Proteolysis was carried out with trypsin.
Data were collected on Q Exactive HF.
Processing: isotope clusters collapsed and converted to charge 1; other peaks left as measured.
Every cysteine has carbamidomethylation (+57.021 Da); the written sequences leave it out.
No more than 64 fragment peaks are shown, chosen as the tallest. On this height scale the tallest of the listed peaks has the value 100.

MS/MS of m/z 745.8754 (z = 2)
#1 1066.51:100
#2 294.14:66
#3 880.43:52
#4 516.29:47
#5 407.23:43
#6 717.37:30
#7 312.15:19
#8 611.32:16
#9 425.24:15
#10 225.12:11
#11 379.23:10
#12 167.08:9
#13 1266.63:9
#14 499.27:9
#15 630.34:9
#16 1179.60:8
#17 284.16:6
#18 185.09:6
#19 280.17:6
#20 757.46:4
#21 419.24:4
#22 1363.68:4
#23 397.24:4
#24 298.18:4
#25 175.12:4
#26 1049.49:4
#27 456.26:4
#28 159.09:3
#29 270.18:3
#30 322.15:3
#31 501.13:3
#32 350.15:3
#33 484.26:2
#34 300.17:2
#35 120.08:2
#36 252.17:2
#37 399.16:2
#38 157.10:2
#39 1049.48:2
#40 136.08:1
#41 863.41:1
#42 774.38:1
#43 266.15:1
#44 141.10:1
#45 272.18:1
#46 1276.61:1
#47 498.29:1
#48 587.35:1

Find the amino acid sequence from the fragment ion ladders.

The precursor appears at m/z 745.8754 with charge 2+; its neutral mass is 1489.736 Da.

y series, read from the C-terminus, beginning at water plus a proton (19.018):
y1 175.12: +156.10 = R
y3 419.24: +244.12 = a gap that fits F + P, or L/I + M (order open)
y4 516.29: +97.05 = P
y5 630.34: +114.05 = N
y6 717.37: +87.03 = S
y7 880.43: +163.06 = Y
y8 1066.51: +186.08 = W
y9 1179.60: +113.09 = L/I
y10 1266.63: +87.03 = S
y11 1363.68: +97.05 = P
From the final y ion to the whole peptide (MH+): 127.06 = V with the terminal +27.99

Reading from the N-terminal end, the b series starts at a proton (1.007):
b? 225.12: +224.11 = a gap, left open
b? 312.15: +87.03 = S
b? 425.24: +113.09 = L/I
b? 611.32: +186.08 = W
b? 774.38: +163.06 = Y

These steps get as far as (fo)-VPSLWYSNP{244.12}R, leaving the gaps open. I and L are not distinguished.

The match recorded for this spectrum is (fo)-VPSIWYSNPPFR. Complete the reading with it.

- PF: calculated 244.121, observed 244.12
Calculated mass 1489.735 Da; observed 1489.736 Da.

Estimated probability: 90%
Assigned peaks: y1 175.12 | y3 419.24 | y4 516.29 | y5 630.34 | y6 717.37 | y7 880.43 | y8 1066.51 | y9 1179.60 | y10 1266.63 | y11 1363.68 | b2 225.12 | b3 312.15 | b4 425.24 | b5 611.32 | b6 774.38 | y4-H2O 498.29 | y4-NH3 499.27 | y7-NH3 863.41 | y8-NH3 1049.49 | b3-H2O 294.14 | b4-H2O 407.23 | a3 284.16 | a4 397.24 | PS-CO internal 157.10 | PS-H2O internal 167.08 | PS internal 185.09 | IW-CO internal 272.18 | PSI-H2O internal 280.17 | PSI internal 298.18 | IW internal 300.17 | WY internal 350.15 | PSIW internal 484.26 | immonium F 120.08 | immonium Y 136.08 | immonium W 159.09